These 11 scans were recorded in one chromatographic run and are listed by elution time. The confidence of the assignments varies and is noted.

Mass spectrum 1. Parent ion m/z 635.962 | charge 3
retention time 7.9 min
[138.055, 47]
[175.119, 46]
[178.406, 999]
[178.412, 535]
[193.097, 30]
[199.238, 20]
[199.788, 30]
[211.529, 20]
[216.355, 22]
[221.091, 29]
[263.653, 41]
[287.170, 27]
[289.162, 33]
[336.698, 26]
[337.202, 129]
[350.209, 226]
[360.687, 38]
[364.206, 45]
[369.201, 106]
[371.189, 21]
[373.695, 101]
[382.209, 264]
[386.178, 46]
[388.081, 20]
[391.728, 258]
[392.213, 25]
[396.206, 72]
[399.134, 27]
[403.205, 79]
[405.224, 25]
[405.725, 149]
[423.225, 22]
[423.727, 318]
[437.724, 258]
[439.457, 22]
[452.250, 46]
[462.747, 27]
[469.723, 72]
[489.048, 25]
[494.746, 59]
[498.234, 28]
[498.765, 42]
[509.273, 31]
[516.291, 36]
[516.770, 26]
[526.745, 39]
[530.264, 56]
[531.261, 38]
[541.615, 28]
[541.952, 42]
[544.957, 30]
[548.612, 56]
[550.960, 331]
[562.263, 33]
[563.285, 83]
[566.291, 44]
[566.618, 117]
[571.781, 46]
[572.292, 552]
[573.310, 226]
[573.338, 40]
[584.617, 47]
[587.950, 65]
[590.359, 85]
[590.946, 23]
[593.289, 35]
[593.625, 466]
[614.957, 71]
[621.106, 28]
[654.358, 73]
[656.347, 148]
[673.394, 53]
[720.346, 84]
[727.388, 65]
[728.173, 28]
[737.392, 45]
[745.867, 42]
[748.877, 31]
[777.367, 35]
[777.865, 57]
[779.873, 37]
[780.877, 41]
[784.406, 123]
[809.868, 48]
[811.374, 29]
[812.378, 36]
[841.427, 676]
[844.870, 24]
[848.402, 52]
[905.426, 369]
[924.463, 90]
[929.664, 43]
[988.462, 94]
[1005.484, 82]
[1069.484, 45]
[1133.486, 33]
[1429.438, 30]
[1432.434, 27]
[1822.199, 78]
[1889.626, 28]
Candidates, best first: unidentified

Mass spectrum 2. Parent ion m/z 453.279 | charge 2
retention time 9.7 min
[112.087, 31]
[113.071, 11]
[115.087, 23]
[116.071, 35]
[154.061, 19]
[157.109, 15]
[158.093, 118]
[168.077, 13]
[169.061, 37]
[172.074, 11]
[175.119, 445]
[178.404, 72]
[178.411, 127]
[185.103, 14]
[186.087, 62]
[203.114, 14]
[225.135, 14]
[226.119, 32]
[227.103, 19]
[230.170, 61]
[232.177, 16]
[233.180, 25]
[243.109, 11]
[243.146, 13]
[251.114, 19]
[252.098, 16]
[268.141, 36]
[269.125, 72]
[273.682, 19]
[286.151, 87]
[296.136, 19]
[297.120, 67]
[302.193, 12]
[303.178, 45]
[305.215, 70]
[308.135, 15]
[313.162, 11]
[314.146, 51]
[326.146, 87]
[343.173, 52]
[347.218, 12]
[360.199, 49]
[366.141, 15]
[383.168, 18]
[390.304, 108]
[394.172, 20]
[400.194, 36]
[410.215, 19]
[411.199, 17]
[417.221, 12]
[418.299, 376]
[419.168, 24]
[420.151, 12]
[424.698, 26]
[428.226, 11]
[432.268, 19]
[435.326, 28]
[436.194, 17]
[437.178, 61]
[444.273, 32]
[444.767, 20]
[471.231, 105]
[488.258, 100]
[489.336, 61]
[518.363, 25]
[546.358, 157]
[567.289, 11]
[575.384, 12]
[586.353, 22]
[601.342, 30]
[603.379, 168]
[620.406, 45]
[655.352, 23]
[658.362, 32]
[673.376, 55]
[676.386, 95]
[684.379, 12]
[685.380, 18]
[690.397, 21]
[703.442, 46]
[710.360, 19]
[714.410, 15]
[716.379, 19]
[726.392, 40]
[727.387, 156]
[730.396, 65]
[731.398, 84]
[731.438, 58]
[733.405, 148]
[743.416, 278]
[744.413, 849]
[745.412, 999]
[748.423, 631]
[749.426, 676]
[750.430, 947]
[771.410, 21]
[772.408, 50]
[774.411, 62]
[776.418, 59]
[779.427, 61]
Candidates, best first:
1) (tmtpro)-LAGGAGR - 0.55
2) none of these - 0.45
Assignments:
| m/z | ion |
|---|---|
| 175.119 | y1 +R |
| 303.178 | y3 +AG |
| 360.199 | y4 +G |
| 417.221 | y5 +G |
| 488.258 | y6 +A |
| 418.299 | b1 +(tmtpro)-L |
| 489.336 | b2 +A |
| 546.358 | b3 +G |
| 603.379 | b4 +G |
| 731.438 | b6 +AG |
| 157.109 | y1-H2O |
| 158.093 | y1-NH3 |
| 286.151 | y3-NH3 |
| 343.173 | y4-NH3 |
| 400.194 | y5-NH3 |
| 471.231 | y6-NH3 |
| 390.304 | a1 |
| 518.363 | a3 |
| 575.384 | a4 |
| 703.442 | a6 |
| 444.273 | p-H2O++ |
| 444.767 | p-NH3++ |
| 186.087 | internal AGG |
| 243.109 | internal GGAG |
| 112.087 | immonium R-NH3 |
| 305.215 | cleaved tag |

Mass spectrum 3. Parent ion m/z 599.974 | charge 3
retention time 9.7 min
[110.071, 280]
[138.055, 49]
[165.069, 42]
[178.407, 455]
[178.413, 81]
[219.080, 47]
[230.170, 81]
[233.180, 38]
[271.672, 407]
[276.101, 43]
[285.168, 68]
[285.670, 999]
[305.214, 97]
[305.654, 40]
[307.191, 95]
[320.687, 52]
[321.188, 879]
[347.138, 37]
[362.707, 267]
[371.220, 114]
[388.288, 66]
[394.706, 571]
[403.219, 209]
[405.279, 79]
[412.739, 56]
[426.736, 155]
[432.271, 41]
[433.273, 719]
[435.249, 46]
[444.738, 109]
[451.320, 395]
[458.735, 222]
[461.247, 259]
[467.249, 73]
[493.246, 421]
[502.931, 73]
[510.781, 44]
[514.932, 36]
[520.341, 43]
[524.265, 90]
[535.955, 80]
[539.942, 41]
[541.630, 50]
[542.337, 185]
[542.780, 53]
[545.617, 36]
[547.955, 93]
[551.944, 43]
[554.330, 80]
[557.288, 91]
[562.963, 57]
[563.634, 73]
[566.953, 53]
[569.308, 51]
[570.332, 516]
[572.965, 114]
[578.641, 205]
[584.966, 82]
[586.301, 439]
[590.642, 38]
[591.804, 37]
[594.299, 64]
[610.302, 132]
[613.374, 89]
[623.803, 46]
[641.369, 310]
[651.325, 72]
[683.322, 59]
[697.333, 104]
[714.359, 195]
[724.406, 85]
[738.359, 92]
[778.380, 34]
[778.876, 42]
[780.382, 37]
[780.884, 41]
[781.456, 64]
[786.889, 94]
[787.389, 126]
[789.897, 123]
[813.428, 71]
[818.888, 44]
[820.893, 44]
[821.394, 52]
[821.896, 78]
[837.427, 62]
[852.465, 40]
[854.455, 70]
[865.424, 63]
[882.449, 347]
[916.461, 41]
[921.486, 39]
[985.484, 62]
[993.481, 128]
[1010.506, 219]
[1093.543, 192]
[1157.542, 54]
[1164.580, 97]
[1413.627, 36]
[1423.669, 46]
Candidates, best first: unidentified

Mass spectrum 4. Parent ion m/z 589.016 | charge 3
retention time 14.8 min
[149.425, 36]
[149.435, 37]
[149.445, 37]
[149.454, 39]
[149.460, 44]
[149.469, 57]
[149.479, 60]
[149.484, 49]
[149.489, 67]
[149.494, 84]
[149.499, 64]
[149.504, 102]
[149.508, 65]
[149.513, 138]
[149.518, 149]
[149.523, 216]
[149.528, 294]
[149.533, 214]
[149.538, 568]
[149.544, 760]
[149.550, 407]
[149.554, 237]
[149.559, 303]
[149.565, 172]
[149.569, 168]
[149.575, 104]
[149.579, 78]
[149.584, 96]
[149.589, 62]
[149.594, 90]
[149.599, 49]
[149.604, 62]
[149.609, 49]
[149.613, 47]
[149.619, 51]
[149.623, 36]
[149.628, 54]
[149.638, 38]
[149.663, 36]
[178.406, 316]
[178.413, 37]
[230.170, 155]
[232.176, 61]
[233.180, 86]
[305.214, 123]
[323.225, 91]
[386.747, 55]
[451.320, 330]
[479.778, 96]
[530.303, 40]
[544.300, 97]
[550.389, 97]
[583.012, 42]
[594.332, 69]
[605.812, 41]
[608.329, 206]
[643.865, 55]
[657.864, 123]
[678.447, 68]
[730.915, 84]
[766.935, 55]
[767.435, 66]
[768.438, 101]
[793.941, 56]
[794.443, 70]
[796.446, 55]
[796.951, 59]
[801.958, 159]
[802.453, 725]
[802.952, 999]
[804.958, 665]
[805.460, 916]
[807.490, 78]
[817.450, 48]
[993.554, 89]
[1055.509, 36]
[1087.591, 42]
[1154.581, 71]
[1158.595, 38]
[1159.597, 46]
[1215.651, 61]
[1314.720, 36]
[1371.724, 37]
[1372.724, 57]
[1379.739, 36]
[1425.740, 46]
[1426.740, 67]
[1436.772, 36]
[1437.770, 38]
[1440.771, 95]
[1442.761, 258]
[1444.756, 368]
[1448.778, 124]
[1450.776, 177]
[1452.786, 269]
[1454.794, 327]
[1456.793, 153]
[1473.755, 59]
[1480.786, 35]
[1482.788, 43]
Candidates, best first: unknown

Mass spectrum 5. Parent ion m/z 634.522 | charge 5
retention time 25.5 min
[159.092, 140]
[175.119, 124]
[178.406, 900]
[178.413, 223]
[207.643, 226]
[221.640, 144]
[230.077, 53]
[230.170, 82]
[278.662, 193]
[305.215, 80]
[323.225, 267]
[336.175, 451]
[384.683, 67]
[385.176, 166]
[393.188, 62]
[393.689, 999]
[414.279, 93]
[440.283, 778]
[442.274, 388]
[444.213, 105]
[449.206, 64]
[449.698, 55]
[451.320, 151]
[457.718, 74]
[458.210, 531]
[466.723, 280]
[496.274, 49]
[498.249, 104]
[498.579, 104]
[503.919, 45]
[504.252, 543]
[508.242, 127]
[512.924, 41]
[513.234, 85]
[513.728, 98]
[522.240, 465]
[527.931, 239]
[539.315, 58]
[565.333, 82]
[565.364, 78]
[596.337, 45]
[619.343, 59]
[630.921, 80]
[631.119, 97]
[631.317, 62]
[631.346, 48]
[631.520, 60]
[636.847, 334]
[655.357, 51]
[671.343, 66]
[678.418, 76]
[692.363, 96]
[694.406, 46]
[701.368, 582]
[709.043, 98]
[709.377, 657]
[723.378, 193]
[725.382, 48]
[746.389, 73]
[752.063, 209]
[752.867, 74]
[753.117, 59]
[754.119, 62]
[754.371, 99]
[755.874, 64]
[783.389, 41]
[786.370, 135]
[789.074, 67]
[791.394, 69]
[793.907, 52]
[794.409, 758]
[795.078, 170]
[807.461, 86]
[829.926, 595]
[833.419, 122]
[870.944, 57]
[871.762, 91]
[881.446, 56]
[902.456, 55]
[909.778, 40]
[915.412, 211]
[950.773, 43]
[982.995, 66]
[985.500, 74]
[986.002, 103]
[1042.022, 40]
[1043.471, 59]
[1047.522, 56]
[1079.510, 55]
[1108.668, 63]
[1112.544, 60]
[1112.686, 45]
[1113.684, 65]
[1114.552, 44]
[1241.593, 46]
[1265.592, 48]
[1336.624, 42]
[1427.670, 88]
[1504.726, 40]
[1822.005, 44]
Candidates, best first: not identified

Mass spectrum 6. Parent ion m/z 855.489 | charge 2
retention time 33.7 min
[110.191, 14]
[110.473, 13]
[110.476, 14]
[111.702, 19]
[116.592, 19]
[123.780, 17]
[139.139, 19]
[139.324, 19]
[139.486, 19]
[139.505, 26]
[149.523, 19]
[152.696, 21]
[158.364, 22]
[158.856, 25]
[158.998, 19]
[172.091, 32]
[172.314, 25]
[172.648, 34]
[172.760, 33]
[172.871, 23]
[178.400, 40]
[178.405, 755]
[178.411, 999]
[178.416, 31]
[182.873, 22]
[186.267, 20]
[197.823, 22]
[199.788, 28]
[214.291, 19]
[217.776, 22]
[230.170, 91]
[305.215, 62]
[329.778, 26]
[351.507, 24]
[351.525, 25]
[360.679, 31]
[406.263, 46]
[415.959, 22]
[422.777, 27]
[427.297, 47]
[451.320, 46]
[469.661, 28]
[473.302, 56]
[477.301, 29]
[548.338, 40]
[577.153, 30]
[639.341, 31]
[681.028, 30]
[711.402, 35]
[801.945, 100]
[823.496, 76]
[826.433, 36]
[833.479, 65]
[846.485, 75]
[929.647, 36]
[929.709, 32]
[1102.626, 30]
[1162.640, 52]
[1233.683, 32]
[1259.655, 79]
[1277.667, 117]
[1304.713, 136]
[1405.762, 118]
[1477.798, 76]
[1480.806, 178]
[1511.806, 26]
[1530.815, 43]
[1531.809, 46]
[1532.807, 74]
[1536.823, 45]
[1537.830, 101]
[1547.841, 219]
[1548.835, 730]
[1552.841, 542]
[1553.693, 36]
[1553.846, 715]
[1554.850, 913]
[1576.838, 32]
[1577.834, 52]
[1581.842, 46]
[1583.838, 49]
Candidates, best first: no reliable match

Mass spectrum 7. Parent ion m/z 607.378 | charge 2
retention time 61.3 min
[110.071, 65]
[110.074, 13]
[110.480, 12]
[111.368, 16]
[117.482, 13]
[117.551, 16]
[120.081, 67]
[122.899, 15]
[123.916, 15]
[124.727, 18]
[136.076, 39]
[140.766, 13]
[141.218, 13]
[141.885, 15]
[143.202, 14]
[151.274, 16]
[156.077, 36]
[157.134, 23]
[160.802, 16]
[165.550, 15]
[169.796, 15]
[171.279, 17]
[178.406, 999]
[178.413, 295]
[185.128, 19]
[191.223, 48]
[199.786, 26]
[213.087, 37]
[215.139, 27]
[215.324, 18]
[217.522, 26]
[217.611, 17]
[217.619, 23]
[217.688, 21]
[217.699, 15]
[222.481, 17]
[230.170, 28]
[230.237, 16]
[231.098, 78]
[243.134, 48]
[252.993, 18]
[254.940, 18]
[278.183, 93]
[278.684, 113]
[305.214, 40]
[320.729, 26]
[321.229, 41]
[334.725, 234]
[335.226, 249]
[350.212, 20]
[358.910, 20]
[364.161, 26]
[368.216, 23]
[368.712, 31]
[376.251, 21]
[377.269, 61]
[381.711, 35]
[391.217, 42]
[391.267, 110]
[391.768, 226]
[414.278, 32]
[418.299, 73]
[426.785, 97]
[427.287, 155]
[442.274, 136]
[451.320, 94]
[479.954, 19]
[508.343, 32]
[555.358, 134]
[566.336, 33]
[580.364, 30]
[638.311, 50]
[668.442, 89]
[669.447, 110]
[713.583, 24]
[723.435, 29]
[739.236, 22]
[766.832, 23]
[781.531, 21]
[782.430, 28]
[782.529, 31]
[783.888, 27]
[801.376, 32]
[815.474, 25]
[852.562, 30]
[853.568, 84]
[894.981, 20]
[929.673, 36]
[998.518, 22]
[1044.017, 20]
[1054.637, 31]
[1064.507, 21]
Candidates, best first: unknown

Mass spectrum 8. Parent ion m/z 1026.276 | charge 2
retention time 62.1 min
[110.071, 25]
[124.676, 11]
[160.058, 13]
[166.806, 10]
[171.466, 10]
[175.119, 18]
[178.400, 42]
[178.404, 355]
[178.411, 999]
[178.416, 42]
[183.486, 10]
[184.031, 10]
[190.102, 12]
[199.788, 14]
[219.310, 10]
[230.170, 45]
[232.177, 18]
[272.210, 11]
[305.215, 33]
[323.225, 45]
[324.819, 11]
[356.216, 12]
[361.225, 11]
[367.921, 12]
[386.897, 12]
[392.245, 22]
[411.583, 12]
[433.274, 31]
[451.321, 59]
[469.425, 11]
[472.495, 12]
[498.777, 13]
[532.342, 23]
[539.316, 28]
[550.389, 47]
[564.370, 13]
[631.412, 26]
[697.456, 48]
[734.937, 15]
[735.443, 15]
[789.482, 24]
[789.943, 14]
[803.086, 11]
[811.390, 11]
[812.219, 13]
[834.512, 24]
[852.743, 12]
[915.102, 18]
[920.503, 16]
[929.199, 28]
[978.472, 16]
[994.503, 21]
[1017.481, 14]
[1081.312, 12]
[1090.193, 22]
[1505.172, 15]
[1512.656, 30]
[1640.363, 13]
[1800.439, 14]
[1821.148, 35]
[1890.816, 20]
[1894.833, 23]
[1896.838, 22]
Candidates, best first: unidentified

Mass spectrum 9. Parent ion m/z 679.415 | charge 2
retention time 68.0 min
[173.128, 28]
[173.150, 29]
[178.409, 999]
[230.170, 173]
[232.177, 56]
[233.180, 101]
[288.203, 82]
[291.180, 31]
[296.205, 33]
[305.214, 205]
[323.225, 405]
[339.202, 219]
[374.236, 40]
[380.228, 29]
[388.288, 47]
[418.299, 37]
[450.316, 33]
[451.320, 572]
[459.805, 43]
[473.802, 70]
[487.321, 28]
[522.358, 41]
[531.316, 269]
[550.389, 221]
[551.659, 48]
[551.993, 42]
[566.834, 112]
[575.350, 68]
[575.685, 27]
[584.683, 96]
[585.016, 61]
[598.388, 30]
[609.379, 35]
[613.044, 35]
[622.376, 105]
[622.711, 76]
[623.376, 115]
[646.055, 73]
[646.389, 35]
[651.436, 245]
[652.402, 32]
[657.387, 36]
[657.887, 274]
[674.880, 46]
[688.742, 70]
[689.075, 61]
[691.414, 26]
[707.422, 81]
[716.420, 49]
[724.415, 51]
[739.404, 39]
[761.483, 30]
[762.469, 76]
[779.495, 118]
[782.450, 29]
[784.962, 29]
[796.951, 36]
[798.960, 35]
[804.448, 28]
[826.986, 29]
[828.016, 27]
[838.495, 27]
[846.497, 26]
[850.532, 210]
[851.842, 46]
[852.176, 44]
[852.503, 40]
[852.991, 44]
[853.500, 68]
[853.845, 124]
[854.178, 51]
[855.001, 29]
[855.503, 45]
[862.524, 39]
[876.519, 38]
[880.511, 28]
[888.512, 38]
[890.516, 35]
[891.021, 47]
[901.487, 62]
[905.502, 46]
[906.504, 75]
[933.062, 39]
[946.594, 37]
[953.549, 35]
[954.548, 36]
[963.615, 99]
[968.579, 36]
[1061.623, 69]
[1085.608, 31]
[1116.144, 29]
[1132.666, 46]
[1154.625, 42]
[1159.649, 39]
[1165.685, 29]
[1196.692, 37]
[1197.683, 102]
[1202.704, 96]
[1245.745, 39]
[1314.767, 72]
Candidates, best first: unknown

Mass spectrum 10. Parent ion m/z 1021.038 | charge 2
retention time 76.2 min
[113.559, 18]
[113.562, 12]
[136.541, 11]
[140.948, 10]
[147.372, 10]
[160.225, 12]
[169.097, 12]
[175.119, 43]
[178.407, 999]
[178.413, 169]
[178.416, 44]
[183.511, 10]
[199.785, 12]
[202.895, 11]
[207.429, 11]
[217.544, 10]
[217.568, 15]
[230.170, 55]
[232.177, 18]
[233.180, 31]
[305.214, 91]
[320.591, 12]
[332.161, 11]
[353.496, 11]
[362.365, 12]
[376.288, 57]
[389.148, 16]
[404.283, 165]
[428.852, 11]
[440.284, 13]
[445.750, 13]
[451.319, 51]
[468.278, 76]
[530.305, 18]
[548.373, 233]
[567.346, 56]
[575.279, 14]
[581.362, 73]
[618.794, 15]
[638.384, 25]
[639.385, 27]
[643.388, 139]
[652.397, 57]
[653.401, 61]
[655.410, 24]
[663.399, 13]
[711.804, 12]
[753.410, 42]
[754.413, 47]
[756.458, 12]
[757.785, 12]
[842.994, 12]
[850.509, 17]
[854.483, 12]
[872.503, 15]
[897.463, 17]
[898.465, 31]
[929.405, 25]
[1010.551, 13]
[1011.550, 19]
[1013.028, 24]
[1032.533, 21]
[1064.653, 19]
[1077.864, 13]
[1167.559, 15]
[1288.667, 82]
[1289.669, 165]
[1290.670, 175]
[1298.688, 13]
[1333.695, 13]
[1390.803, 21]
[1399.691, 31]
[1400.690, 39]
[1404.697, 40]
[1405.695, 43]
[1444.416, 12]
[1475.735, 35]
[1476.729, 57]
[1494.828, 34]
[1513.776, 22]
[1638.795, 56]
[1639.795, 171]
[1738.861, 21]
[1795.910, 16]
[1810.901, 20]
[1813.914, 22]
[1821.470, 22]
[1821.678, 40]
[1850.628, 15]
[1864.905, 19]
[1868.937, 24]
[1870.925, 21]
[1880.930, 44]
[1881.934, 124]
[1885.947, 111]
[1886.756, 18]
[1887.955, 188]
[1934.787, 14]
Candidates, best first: unidentified

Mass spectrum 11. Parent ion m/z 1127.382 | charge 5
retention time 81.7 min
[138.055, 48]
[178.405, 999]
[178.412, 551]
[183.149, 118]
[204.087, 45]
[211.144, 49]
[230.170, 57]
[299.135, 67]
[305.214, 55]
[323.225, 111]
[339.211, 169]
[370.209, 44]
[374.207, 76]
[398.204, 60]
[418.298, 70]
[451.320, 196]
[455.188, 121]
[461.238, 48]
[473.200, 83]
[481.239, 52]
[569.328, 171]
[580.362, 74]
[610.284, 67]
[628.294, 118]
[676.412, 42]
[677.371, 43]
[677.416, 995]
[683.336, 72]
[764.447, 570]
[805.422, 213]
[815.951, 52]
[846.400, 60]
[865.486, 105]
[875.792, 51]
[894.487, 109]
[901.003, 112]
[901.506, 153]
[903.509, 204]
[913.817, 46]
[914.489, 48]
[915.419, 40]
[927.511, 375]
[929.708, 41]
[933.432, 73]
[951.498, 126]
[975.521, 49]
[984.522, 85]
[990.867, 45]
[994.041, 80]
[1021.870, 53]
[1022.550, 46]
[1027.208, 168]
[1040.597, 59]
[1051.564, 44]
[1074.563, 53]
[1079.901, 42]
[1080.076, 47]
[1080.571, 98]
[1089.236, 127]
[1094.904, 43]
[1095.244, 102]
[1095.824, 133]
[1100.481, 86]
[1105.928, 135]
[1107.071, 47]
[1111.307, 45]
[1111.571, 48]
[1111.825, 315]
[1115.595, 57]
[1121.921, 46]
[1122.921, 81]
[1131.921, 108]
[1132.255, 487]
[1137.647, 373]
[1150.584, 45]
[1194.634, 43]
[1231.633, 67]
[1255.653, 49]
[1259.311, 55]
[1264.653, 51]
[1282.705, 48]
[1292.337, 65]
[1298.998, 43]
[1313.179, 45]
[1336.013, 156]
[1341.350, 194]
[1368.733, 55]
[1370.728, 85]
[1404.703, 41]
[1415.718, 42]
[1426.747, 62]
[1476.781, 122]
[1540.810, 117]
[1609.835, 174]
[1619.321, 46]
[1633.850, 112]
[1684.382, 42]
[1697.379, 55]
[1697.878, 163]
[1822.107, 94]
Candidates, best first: unidentified

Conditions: The sample derives from Homo sapiens. Sample conditions: strain: HCT116; material: cell lysate; extract: soluble fraction after 48-58 °C heat gradient; multiplexed treatments: water control, O-acetyl-ADP-ribose, ADP-ribose, nicotinamide, NAD, AMP (1 mM each). Digestion protease: trypsin. Spectra were recorded on Orbitrap Fusion Lumos using HCD fragmentation.